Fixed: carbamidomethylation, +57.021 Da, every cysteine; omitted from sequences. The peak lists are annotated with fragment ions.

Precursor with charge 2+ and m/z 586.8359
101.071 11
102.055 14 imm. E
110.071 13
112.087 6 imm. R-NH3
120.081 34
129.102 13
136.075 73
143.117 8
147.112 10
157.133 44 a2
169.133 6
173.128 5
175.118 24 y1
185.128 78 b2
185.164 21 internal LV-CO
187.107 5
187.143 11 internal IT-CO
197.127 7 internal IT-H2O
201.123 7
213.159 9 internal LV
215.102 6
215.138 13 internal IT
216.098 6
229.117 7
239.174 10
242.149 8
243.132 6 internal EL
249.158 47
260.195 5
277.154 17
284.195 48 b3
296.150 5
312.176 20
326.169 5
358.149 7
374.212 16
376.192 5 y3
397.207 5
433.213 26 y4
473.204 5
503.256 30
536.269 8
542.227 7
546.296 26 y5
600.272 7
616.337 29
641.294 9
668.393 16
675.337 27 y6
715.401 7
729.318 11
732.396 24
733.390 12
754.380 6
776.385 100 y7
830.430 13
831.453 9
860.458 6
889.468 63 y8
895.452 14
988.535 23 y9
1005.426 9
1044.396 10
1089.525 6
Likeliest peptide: ALVITELGSNR - 0.99
Elemental formula: C50H89N15O17; Share of listed intensity explained: 48%; Bond coverage: 8 of 10; From protein: Inositol-1-monophosphatase (LOC116296610, A0A6P8I709); Position in protein: 157-167; Residues whose order the peaks leave open: A1-L2, S9-N10

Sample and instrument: The sample analysed here came from Actinia fragacea. Digestion enzyme: trypsin. Instrument: Q Exactive HF.